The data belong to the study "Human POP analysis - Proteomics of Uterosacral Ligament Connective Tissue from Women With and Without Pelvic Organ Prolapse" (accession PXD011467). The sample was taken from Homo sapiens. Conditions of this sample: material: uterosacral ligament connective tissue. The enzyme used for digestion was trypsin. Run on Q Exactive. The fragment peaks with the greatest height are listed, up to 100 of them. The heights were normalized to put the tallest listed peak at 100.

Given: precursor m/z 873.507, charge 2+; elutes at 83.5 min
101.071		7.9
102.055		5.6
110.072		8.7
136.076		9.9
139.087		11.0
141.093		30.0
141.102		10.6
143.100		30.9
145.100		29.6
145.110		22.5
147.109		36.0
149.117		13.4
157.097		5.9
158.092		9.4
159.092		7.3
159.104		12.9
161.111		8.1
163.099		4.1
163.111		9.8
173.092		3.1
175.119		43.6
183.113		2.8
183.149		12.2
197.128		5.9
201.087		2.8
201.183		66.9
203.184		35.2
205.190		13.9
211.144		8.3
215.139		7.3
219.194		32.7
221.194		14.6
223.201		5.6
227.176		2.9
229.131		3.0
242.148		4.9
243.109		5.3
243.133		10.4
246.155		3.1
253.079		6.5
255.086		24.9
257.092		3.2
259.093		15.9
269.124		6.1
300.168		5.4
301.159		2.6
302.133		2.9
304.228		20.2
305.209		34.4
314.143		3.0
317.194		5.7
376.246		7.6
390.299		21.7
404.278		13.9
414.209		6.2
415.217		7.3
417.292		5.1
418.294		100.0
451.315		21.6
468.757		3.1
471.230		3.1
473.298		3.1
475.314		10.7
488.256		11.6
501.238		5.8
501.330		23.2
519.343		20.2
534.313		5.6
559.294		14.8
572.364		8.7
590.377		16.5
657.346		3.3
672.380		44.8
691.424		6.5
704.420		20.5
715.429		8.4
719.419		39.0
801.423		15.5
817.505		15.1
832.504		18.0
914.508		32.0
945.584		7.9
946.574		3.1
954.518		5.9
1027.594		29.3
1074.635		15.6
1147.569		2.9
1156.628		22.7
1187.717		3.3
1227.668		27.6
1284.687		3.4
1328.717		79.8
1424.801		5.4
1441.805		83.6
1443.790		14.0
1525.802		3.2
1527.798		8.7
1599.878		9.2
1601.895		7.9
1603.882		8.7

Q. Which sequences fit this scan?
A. (itraq8)-LTAEILELAGNAAR, 99%

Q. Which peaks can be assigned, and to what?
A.
mz,ion
102.055,immonium E
158.092,y1-NH3
173.092,internal-TA
175.119,y1
201.087,internal-AE
215.139,internal-EI-CO
227.176,internal-IL
229.131,y2-NH3
242.148,internal-LAG
243.109,internal-AGN
243.133,internal-EI
246.155,y2
300.168,y3-NH3
302.133,internal-TAE
314.143,internal-AGNA
317.194,y3
390.299,a1
414.209,y4-NH3
415.217,internal-TAEI
418.294,b1
471.230,y5-NH3
488.256,y5
501.330,b2-H2O
519.343,b2
559.294,y6
572.364,b3-H2O
590.377,b3
672.380,y7
691.424,a4
719.419,b4
801.423,y8
832.504,b5
914.508,y9
945.584,b6
1027.594,y10
1074.635,b7
1156.628,y11
1187.717,b8
1227.668,y12
1328.717,y13

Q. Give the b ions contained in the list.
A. b1, b2, b3, b4, b5, b6, b7 and b8.

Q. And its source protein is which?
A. Histone H2A type 1-B/E (H2AC4, P04908), residues 59 to 72; it is shared, with other genes numbering 12.

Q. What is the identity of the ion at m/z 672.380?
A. The ion y7 accounts for m/z 672.380: the last 7 residues (LAGNAAR), charge 1+.

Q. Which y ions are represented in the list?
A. y1, y2, y3, y5, y6, y7, y8, y9, y10, y11, y12 and y13.